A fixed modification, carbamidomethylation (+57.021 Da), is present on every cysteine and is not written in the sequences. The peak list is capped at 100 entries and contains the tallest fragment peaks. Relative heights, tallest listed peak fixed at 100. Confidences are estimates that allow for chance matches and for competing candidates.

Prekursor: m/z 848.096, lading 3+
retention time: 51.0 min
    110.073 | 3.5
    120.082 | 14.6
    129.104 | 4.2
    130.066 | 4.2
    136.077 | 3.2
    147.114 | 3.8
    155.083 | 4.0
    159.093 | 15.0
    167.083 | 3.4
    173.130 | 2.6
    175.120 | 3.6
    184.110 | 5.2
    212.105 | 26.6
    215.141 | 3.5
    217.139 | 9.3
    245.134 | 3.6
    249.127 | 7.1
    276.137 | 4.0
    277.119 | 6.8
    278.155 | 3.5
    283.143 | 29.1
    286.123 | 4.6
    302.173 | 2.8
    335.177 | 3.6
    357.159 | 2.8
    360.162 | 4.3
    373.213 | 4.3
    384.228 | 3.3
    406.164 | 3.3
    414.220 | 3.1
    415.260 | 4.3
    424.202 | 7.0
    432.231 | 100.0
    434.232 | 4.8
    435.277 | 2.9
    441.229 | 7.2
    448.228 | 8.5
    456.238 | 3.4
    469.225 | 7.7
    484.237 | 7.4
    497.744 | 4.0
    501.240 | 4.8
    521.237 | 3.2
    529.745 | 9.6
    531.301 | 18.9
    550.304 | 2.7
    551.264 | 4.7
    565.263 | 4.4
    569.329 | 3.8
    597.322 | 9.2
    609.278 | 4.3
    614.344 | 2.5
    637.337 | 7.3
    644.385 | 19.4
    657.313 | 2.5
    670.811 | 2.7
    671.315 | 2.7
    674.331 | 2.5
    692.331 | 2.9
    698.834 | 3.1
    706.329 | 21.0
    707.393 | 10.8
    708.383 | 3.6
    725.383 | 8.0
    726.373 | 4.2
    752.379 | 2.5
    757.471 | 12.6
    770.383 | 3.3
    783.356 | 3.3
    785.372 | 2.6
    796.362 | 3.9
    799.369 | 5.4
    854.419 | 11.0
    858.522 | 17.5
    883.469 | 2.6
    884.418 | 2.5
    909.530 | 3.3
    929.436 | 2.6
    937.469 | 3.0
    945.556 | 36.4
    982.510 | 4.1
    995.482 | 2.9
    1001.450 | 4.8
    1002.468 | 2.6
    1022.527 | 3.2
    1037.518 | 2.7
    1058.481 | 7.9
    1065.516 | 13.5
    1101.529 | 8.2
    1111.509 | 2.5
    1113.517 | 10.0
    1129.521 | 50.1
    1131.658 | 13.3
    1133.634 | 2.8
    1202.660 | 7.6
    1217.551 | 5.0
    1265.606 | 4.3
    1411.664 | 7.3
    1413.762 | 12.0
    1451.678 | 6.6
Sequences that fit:
* FQAHLQEM[Oxidation]GAPNAWSTIIVPGMK: almost certain, 99%
PTMs: oxidation on M8
Matched intensity: 72%
Cleavages seen: 19 of 22
Protein's organism: Homo sapiens
Neutral mass: 2541.266 Da
Identified fragments:
  110.073 immonium H
  120.082 immonium F
  129.104 y1-H2O
  147.114 y1
  155.083 internal PG
  159.093 immonium W
  184.110 internal PN-CO
  212.105 internal PN
  215.141 internal TI
  276.137 b2
  278.155 y2
  283.143 internal APN
  286.123 internal PGM
  302.173 internal STI
  335.177 y3
  414.220 y4-H2O
  415.260 internal STII
  432.231 y4
  456.238 a4
  469.225 internal PNAW
  484.237 b4
  501.240 b8^2+
  521.237 b9-NH3^2+
  529.745 b9^2+
  531.301 y5
  565.263 b10^2+
  597.322 b5
  644.385 y6
  670.811 b12^2+
  671.315 b12^2+ 13C
  706.329 b13^2+
  707.393 y13^2+
  725.383 b6
  757.471 y7
  799.369 b14^2+
  854.419 b7
  858.522 y8
  884.418 b16-H2O^2+
  945.556 y9
  1001.450 b8
  1058.481 b9
  1065.516 b10-CH4SO
  1101.529 a10
  1111.509 b10-H2O
  1129.521 b10
  1202.660 y11
  1411.664 b13
  1413.762 y13

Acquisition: Sample organism: Homo sapiens. The peptides come from proteins digested with trypsin. The technique used to fragment the peptides was HCD.